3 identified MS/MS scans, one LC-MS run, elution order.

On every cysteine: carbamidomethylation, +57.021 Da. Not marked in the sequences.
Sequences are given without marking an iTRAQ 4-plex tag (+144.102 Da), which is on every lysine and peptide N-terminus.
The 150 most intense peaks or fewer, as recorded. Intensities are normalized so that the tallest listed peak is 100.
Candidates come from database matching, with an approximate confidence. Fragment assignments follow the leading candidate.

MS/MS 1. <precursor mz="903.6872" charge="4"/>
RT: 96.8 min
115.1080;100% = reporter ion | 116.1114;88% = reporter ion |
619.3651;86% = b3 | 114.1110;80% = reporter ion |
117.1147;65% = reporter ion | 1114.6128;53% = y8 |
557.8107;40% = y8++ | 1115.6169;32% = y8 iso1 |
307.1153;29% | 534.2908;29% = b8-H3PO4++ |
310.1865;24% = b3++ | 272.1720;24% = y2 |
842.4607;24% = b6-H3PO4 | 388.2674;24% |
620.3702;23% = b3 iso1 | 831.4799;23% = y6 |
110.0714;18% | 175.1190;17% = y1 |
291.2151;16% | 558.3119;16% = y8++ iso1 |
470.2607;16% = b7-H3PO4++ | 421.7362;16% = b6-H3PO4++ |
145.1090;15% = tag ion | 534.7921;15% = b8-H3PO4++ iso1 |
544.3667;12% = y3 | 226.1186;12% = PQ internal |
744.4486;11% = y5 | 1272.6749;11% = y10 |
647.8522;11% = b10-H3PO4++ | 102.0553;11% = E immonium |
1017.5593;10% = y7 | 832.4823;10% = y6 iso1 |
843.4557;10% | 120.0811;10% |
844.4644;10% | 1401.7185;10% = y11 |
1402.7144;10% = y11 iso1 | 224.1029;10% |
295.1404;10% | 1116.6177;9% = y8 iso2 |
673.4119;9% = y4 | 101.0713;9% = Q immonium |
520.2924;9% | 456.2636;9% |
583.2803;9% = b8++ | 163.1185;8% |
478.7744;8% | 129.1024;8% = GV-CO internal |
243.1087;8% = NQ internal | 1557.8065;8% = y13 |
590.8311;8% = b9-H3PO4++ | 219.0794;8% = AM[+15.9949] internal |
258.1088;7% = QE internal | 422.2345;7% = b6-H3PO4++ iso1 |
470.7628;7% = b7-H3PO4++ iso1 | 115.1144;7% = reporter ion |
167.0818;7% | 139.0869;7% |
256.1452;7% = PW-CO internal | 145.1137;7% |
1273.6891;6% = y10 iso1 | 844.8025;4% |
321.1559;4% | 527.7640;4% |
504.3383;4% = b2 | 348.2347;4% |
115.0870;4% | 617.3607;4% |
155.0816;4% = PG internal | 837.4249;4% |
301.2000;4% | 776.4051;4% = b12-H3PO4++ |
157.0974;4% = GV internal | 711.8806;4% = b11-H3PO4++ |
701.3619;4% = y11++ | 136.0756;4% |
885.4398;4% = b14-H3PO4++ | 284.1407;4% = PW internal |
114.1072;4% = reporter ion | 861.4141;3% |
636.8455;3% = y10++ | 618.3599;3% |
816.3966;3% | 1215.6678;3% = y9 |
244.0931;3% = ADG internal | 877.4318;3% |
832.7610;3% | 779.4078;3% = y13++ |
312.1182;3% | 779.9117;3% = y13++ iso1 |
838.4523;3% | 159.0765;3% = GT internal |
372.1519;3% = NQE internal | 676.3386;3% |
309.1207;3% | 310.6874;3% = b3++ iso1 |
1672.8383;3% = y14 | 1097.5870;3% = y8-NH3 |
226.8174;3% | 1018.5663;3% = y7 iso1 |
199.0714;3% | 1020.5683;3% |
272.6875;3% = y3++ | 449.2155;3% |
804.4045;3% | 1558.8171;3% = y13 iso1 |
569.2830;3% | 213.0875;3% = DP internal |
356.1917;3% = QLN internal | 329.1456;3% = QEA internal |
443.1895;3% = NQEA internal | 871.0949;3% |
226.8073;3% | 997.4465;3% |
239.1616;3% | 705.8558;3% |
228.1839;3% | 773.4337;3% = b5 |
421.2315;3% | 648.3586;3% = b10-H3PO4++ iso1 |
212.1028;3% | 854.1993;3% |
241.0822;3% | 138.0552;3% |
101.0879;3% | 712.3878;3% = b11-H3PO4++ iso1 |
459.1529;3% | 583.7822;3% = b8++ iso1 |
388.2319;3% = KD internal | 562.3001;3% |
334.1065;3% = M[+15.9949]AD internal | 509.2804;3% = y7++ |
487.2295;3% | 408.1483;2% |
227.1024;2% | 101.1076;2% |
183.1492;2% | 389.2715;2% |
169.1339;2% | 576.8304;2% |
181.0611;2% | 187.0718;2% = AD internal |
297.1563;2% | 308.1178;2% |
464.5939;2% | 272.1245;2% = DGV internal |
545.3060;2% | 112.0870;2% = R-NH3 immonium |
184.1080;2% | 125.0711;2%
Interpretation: SKDPGS[+79.9663]PQLNQEAM[+15.9949]ADGVEGTPWSAEKPR picked at isotope +1
How sure: 0.99
Monoisotopic mass: 3609.7136 Da | Source protein: CapZ-interacting protein (Rcsd1, Q3UZA1) | Residues: 211-239 | Species: Mus musculus

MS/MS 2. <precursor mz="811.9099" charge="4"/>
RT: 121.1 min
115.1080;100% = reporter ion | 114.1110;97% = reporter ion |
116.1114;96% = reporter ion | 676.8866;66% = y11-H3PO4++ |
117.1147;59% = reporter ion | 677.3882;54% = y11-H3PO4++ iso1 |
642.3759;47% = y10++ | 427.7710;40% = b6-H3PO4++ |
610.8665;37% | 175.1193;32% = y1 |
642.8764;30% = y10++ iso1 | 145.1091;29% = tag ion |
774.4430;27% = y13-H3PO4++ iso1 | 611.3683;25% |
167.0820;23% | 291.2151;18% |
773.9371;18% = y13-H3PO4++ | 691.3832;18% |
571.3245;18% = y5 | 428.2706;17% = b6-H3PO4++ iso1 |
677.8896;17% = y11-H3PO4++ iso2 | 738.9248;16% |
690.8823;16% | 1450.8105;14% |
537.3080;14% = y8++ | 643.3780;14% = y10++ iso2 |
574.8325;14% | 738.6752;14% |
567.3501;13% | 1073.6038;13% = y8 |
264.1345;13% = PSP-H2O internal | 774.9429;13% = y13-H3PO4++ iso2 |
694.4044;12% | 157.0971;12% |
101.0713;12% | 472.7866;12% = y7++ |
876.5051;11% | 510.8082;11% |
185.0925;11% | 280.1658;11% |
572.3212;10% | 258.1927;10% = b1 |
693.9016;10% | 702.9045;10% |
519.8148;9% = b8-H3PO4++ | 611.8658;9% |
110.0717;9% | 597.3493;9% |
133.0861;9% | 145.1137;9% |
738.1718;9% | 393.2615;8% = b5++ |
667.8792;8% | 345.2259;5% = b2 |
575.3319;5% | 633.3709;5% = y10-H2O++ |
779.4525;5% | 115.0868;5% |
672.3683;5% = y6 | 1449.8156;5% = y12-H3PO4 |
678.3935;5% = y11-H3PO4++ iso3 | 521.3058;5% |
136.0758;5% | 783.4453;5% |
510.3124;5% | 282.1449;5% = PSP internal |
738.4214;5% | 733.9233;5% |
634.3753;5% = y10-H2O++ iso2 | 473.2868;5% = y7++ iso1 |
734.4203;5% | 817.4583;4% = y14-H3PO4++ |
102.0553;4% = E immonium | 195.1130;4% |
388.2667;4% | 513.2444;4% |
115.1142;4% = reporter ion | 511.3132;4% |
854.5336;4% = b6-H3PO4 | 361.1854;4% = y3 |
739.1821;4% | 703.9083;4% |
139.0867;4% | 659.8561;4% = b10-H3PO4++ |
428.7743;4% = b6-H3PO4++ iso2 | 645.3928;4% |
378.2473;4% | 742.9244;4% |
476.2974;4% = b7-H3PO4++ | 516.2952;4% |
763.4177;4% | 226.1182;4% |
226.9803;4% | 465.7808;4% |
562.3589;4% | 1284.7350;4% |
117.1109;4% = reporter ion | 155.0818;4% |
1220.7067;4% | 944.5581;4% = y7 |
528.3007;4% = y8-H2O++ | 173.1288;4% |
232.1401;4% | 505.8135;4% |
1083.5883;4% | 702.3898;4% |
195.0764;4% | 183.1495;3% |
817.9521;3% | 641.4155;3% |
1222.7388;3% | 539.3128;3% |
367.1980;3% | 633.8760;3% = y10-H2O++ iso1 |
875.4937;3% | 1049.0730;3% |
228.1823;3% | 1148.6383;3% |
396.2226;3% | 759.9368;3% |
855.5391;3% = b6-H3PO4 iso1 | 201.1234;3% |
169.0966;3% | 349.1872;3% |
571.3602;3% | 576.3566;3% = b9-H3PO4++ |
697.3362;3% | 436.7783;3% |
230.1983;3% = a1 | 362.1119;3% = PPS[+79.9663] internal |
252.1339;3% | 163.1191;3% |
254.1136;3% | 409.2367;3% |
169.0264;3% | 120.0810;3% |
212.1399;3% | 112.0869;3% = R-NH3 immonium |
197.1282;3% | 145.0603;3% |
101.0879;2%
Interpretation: LSPAKS[+79.9663]PSLS[+79.9663]PSPPS[+79.9663]PIEKTPLGER
How sure: 0.90
Monoisotopic mass: 3243.5960 Da | Source protein: Microtubule-associated protein 1B (Map1b, P14873) | Residues: 1246-1270 | Species: Mus musculus

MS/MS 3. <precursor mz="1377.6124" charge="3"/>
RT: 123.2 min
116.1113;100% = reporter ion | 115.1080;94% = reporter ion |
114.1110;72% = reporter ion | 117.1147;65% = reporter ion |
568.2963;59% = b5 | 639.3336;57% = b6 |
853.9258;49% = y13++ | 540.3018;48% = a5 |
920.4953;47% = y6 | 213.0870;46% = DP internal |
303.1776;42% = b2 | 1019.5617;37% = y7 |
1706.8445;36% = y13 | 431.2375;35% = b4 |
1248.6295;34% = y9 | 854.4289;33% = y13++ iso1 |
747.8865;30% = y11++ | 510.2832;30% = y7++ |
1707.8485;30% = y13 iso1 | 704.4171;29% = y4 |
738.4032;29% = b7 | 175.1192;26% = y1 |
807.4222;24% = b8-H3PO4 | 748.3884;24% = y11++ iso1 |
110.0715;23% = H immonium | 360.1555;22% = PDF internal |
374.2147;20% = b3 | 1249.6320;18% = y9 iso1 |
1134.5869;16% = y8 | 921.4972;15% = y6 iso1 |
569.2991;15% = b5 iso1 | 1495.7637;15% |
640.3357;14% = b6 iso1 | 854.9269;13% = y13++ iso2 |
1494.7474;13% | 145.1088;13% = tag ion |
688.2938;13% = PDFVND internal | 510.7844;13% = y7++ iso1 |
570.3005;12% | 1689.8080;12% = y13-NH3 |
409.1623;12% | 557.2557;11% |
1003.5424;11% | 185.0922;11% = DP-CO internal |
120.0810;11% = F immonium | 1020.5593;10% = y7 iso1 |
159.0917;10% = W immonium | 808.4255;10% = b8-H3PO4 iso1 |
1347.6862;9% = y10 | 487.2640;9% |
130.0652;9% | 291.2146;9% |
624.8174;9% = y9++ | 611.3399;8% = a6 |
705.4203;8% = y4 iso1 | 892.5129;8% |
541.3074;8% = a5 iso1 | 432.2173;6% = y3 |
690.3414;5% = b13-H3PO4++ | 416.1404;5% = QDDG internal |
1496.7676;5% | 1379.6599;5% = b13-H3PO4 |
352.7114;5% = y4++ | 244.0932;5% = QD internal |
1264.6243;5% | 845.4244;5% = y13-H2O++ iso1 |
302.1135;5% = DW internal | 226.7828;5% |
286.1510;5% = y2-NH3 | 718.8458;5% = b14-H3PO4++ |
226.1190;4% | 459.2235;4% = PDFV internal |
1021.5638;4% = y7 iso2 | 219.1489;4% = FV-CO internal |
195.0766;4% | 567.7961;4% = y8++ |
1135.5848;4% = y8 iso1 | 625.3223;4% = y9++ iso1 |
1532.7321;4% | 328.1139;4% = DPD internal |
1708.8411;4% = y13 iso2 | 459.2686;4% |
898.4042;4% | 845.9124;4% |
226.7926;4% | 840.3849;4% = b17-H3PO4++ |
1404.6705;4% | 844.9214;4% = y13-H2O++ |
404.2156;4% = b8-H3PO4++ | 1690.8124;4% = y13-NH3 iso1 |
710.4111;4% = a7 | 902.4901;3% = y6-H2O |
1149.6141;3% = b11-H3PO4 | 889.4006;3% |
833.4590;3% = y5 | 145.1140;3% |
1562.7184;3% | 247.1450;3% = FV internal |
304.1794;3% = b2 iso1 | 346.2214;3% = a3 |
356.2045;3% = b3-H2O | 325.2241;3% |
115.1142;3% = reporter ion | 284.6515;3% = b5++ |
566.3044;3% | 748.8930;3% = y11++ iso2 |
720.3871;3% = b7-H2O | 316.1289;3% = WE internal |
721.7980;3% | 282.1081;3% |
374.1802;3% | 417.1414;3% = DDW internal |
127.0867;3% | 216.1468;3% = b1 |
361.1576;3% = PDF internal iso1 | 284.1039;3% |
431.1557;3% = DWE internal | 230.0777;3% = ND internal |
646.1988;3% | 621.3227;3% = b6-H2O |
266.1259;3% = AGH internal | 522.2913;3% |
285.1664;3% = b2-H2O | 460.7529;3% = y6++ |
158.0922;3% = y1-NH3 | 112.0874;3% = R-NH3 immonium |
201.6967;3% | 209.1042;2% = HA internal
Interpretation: ASAGHAVS[+79.9663]ITQDDGGADDWETDPDFVNDVSEKEQR picked at isotope +1
How sure: 0.95
Monoisotopic mass: 4128.8066 Da | Source protein: Src substrate cortactin (Cttn, Q60598) | Residues: 4-38 | Species: Mus musculus

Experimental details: The sample was taken from Mus musculus. Sample conditions: material: primary astrocytes; extract: singly phosphorylated peptides; fraction: 2. The digest was prepared with trypsin. Instrument for these spectra: Q Exactive.